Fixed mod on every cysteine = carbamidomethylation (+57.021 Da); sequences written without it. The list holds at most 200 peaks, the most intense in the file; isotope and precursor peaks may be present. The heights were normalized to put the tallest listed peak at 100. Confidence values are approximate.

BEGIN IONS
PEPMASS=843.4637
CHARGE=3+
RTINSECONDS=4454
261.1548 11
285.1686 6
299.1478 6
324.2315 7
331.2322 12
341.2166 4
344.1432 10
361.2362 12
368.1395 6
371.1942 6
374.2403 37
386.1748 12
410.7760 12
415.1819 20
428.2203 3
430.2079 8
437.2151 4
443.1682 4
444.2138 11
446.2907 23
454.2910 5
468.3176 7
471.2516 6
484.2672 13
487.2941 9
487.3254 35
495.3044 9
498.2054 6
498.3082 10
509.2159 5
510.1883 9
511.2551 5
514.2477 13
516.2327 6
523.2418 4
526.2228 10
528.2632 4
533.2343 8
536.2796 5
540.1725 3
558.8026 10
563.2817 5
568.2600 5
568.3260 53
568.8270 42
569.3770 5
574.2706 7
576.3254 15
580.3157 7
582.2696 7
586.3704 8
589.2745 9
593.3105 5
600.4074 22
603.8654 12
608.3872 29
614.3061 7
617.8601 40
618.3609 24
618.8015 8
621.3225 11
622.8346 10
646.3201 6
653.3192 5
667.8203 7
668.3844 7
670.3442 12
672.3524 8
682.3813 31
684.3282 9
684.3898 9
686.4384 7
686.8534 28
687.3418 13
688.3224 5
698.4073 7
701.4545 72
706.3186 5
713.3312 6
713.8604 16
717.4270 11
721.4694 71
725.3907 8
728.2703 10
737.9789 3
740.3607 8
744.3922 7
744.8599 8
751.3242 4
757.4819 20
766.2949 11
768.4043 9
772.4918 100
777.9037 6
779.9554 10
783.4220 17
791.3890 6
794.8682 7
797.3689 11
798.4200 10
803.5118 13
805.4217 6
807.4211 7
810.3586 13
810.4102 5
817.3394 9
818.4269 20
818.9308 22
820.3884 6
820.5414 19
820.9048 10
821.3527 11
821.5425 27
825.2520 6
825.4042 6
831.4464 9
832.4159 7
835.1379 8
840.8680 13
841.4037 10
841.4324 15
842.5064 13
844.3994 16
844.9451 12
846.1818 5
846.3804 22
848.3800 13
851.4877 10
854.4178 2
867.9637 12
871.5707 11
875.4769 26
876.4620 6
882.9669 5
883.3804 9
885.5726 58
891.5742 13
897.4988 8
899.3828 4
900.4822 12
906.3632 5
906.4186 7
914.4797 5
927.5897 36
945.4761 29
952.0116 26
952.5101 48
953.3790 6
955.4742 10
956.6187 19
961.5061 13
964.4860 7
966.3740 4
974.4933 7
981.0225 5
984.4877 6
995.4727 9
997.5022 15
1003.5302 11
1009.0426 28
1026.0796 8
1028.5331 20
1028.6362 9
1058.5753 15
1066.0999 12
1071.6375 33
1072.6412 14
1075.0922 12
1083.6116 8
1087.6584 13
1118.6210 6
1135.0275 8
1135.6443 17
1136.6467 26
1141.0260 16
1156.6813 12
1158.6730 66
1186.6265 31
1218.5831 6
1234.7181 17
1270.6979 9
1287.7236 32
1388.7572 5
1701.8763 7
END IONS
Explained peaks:
y3	331.23
y6	686.44
y7	757.48
y9	927.59
y10	1028.64
y12	1156.68
b4	437.22
b7	798.42
b8	945.48
b9	1058.58
b11	1186.63
b13^2+	686.85
y15-18^2+	698.41
b17-18^2+	820.90
Proposed peptides:
- LADHTFLFLGAGEAGTGIAELIALK | 90%
Modifications: none
Formula: C117H186N28O34
Matched intensity: 9%

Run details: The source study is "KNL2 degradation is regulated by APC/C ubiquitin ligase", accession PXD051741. This sample is of Arabidopsis thaliana origin. Sample conditions: extract: IgG bead affinity purification, in-gel tryptic digest. Proteolysis was carried out with trypsin. Measurements were performed with maXis as the instrument.